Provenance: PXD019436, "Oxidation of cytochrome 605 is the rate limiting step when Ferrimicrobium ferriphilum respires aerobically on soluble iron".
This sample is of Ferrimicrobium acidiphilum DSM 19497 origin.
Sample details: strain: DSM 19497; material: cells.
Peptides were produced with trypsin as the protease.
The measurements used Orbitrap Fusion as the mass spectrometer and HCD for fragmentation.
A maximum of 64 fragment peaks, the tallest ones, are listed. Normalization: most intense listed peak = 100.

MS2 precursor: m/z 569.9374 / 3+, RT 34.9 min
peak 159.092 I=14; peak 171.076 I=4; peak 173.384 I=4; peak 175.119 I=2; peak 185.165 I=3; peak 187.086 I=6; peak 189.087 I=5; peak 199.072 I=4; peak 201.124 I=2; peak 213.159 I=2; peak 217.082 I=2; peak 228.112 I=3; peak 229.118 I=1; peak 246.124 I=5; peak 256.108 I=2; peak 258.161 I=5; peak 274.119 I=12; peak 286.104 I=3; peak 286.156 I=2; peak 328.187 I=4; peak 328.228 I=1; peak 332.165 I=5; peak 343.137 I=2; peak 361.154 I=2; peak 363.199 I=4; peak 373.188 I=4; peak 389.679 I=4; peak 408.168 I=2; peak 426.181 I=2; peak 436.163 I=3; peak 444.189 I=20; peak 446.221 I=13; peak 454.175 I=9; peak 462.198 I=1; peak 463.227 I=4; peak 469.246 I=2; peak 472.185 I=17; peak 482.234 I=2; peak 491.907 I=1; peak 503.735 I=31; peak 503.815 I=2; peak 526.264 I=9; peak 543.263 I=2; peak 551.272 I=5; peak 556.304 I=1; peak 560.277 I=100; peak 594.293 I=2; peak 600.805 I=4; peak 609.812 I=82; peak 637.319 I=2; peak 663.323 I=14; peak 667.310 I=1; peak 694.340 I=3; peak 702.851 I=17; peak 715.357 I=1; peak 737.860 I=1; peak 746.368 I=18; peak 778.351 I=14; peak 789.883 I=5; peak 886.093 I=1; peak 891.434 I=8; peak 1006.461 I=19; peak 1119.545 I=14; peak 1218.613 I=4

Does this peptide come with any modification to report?
No, none to report.

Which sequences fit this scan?
ESSWVLDLDHYTSR
How sure: high
Alternative assignments: none in contention

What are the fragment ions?
y1 at 175.119, y3 at 363.199, y4 at 526.264, y5 at 663.323, y5++ at 332.165, y6 at 778.351, y6++ at 389.679, y7 at 891.434, y7++ at 446.221, y8 at 1006.461, y8++ at 503.735, y9 at 1119.545, y9++ at 560.277, y10 at 1218.613, y10++ at 609.812, y11++ at 702.851, y12++ at 746.368, y13++ at 789.883, b2 at 217.082, y9-H2O++ at 551.272, y10-H2O++ at 600.805, y11-NH3++ at 694.340, y12-NH3++ at 737.860, b2-H2O at 199.072, b3-H2O at 286.104, b4-H2O at 472.185, a2 at 189.087, int(VL-CO) at 185.165, int(LD-CO) at 201.124, int(VL) at 213.159, int(LD) at 229.118, int(SW-CO) at 246.124, int(SW-H2O) at 256.108, int(WV-CO) at 258.161, int(SW) at 274.119, int(WV) at 286.156, int(VLD) at 328.187, int(SSW) at 361.154, int(SWV) at 373.188, imm W at 159.092

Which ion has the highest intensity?
The signal at m/z 560.277 corresponds to y9++, namely the last 9 residues (LDLDHYTSR), charge 2+.